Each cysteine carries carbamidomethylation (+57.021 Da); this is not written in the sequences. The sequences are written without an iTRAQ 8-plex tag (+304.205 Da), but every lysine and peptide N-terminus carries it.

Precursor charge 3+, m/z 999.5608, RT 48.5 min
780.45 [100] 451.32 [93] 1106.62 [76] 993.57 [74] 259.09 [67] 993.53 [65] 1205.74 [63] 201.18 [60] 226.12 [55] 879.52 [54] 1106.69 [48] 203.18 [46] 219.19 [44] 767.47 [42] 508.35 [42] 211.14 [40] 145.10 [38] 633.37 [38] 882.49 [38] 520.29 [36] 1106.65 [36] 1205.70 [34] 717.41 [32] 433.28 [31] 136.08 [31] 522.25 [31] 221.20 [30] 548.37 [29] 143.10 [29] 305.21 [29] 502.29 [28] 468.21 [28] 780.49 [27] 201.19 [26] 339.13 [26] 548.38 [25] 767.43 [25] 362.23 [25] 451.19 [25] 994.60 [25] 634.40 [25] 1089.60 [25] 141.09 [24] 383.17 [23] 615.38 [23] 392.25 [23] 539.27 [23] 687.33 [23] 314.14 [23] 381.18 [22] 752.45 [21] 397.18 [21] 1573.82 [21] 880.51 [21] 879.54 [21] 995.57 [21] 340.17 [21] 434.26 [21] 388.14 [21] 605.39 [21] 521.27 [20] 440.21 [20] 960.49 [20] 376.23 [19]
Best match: GASLFVNLPQNQAFPLIDSTAGK
Assignment confidence: 99%
Alternatives: none in contention
PTMs: only the fixed ones | Bond coverage: 13 of 22 | Neutral mass: 2995.661 Da
Fragment assignments: y1 at 451.32 | y2 at 508.35 | y5 at 767.47 | y6 at 882.49 | y7 at 995.57 | y9 at 1205.70 | b1 at 362.23 | b2 at 433.28 | b4 at 633.37 | b5 at 780.45 | b6 at 879.52 | b7 at 993.57 | b8 at 1106.65 | y12-H2O++ at 767.43 | y16-H2O++ at 993.53 | b3-H2O at 502.29 | b4-H2O at 615.38

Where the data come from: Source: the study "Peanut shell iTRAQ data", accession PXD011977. Organism(s): Arachis hypogaea. The sample: run type: fraction series; material: shell; extract: high-pH reversed-phase peptide fraction; itraq channels: mixed treatment conditions. Protease: trypsin. Measurements were performed with TripleTOF 5600 as the instrument.